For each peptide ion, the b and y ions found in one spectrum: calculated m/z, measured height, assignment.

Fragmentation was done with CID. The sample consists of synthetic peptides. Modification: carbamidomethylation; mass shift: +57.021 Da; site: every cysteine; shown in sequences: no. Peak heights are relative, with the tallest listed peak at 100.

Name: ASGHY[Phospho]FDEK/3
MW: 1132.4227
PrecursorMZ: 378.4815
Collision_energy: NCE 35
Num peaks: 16
147.113 2 y(1)
159.076 12 b(2)
177.082 1 b(4)^2+
216.098 3 b(3)
276.155 47 y(2)
298.597 2 b(5)^2+
353.157 1 b(4)
372.131 29 b(6)^2+
391.182 2 y(3)
429.645 59 b(7)^2+
459.673 5 y(6)^2+
488.184 98 y(7)^2+
494.166 7 b(8)^2+
531.700 100 y(8)^2+
538.251 2 y(4)
781.280 2 y(5)

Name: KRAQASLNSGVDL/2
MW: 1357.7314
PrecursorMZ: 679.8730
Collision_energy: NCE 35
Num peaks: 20
247.129 2 y(2)
285.203 1 b(2)
478.767 2 b(9)^2+
484.299 5 b(4)
490.251 3 y(5)
507.278 5 b(10)^2+
555.336 7 b(5)
556.812 43 b(11)^2+
604.294 2 y(6)
614.326 100 b(12)^2+
642.368 3 b(6)
717.378 1 y(7)
755.452 10 b(7)
804.410 1 y(8)
869.495 11 b(8)
956.527 3 b(9)
1013.549 4 b(10)
1074.543 1 y(11)
1112.617 3 b(11)
1230.644 2 y(12)

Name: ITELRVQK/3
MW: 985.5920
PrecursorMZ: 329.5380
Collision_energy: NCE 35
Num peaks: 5
215.139 4 b(2)
322.216 5 y(5)^2+
386.737 25 y(6)^2+
420.751 2 b(7)^2+
437.261 100 y(7)^2+

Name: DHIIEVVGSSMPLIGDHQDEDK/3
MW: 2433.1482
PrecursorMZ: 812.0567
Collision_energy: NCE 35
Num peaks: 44
253.093 11 b(2)
262.140 2 y(2)
366.177 22 b(3)
386.167 2 y(6)^2+
391.182 3 y(3)
432.235 2 b(8)^2+
472.191 1 y(8)^2+
479.261 8 b(4)
506.209 2 y(4)
519.267 2 b(10)^2+
528.733 3 y(9)^2+
584.787 2 b(11)^2+
585.275 1 y(10)^2+
608.304 13 b(5)
634.268 37 y(5)
689.855 7 b(13)^2+
699.322 10 y(12)^2+
707.372 20 b(6)
742.838 8 y(13)^2+
746.397 1 b(14)^2+
771.327 15 y(6)
774.908 2 b(15)^2+
786.354 19 y(14)^2+
806.441 4 b(7)
832.422 2 b(16)^2+
863.462 7 b(8)
864.399 40 y(16)^2+
886.354 4 y(7)
913.933 33 y(17)^2+
943.375 25 y(8)
950.494 3 b(9)
978.454 43 y(18)^2+
1022.494 2 b(19)^2+
1034.996 100 y(19)^2+
1037.526 8 b(10)
1056.459 8 y(9)
1087.015 5 b(20)^2+
1091.538 59 y(20)^2+
1168.567 2 b(11)
1169.543 3 y(10)
1266.596 23 y(11)
1378.703 1 b(13)
1397.637 2 y(12)
1491.788 1 b(14)

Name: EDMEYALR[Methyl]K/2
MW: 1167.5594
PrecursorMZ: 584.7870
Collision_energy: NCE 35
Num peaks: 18
245.077 6 b(2)
317.230 8 y(2)
332.711 4 y(5)^2+
376.117 5 b(3)
397.232 4 y(6)^2+
430.314 14 y(3)
462.752 100 y(7)^2+
501.351 36 y(4)
505.160 7 b(4)
511.734 4 b(8)^2+
520.266 21 y(8)^2+
664.414 57 y(5)
668.223 3 b(5)
739.260 3 b(6)
793.457 24 y(6)
852.344 1 b(7)
924.497 8 y(7)
1022.461 13 b(8)

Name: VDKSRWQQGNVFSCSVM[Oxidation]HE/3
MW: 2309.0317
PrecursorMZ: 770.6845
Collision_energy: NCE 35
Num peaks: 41
285.119 10 y(2)
343.198 1 b(3)
389.647 1 y(6)^2+
430.230 3 b(4)
432.155 7 y(3)
433.163 3 y(7)^2+
450.738 3 b(7)^2+
506.697 7 y(8)^2+
514.767 11 b(8)^2+
531.223 6 y(4)
543.278 15 b(9)^2+
556.231 4 y(9)^2+
586.331 14 b(5)
600.299 40 b(10)^2+
613.252 4 y(10)^2+
618.255 18 y(5)
641.763 39 y(11)^2+
649.834 43 b(11)^2+
705.792 11 y(12)^2+
723.368 39 b(12)^2+
778.286 8 y(6)
846.899 14 b(14)^2+
862.861 4 y(14)^2+
865.318 65 y(7)
890.415 8 b(15)^2+
900.469 15 b(7)
939.949 11 b(16)^2+
940.912 15 y(15)^2+
984.428 28 y(16)^2+
1012.386 100 y(8)
1013.467 82 b(17)^2+
1028.527 8 b(8)
1048.475 15 y(17)^2+
1081.997 4 b(18)^2+
1085.549 6 b(9)
1105.989 3 y(18)^2+
1111.455 17 y(9)
1199.592 6 b(10)
1225.498 6 y(10)
1282.519 8 y(11)
1298.660 8 b(11)

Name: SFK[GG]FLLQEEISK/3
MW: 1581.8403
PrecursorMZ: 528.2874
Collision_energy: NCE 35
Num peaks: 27
234.145 7 y(2)
235.108 22 b(2)
303.161 2 y(5)^2+
312.661 1 b(4)^2+
347.229 8 y(3)
367.190 24 y(6)^2+
369.203 9 b(5)^2+
423.732 37 y(7)^2+
425.745 33 b(6)^2+
476.271 20 y(4)
477.246 16 b(3)
480.274 9 y(8)^2+
489.774 18 b(7)^2+
553.808 13 y(9)^2+
554.295 14 b(8)^2+
605.314 49 y(5)
618.817 6 b(9)^2+
624.314 6 b(4)
674.877 100 y(10)^2+
675.359 85 b(10)^2+
718.875 3 b(11)^2+
733.373 66 y(6)
737.398 32 b(5)
748.411 2 y(11)^2+
846.457 12 y(7)
850.482 14 b(6)
978.541 1 b(7)

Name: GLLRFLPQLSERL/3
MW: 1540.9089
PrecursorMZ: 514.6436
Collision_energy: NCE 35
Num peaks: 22
288.203 1 y(2)
309.184 7 y(5)^2+
350.729 18 b(6)^2+
399.255 10 b(7)^2+
417.246 11 y(3)
421.740 100 y(7)^2+
440.298 6 b(4)
463.285 74 b(8)^2+
478.282 2 y(8)^2+
504.278 49 y(4)
519.827 16 b(9)^2+
551.816 1 y(9)^2+
563.343 11 b(10)^2+
587.366 4 b(5)
617.362 43 y(5)
629.867 3 y(10)^2+
686.409 14 y(11)^2+
700.450 60 b(6)
705.914 5 b(12)^2+
745.420 6 y(6)
842.473 17 y(7)
925.562 12 b(8)

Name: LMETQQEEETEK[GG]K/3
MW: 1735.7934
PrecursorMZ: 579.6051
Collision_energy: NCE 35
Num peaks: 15
245.132 6 b(2)
374.174 2 b(3)
389.251 4 y(2)
503.738 1 y(7)^2+
518.293 2 y(3)
567.767 6 y(8)^2+
603.281 2 b(5)
619.341 5 y(4)
631.797 1 y(9)^2+
682.320 7 y(10)^2+
731.339 2 b(6)
746.842 100 y(11)^2+
812.362 23 y(12)^2+
860.382 1 b(7)
877.426 2 y(6)

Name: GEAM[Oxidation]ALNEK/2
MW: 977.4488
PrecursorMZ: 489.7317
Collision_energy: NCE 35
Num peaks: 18
147.113 2 y(1)
187.071 17 b(2)
258.108 13 b(3)
276.155 10 y(2)
287.663 1 y(5)^2+
361.181 5 y(6)^2+
390.198 48 y(3)
396.700 100 y(7)^2+
405.144 19 b(4)
461.221 26 y(8)^2+
476.181 15 b(5)
503.282 22 y(4)
574.320 43 y(5)
589.265 28 b(6)
703.308 8 b(7)
721.355 25 y(6)
792.392 43 y(7)
832.351 4 b(8)

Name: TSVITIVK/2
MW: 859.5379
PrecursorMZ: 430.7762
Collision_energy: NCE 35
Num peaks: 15
147.113 3 y(1)
189.087 33 b(2)
246.181 3 y(2)
288.155 8 b(3)
336.736 9 y(6)^2+
359.265 3 y(3)
380.252 2 y(7)^2+
401.239 6 b(4)
460.313 17 y(4)
502.287 1 b(5)
573.397 59 y(5)
615.371 1 b(6)
672.465 100 y(6)
714.440 3 b(7)
759.497 7 y(7)

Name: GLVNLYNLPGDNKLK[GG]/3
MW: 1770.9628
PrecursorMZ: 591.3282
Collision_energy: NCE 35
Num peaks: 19
171.113 3 b(2)
270.181 10 b(3)
384.224 4 b(4)
443.243 54 y(7)^2+
497.308 17 b(5)
499.785 7 y(8)^2+
556.807 11 y(9)^2+
616.378 2 y(4)
638.338 70 y(10)^2+
660.372 3 b(6)
694.880 22 y(11)^2+
751.902 100 y(12)^2+
756.414 1 b(14)^2+
774.414 7 b(7)
788.426 3 y(6)
801.436 79 y(13)^2+
885.479 22 y(7)
887.499 9 b(8)
998.563 1 y(8)

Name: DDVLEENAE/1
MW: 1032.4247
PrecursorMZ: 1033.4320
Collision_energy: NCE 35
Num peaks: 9
443.214 2 b(4)
462.183 3 y(4)
572.256 8 b(5)
591.226 5 y(5)
701.299 15 b(6)
704.310 6 y(6)
803.378 3 y(7)
815.342 17 b(7)
886.379 100 b(8)

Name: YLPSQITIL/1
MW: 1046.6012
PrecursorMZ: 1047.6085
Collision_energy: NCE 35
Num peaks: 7
587.376 2 y(5)
589.298 5 b(5)
674.408 3 y(6)
702.382 29 b(6)
771.461 44 y(7)
803.430 24 b(7)
916.514 100 b(8)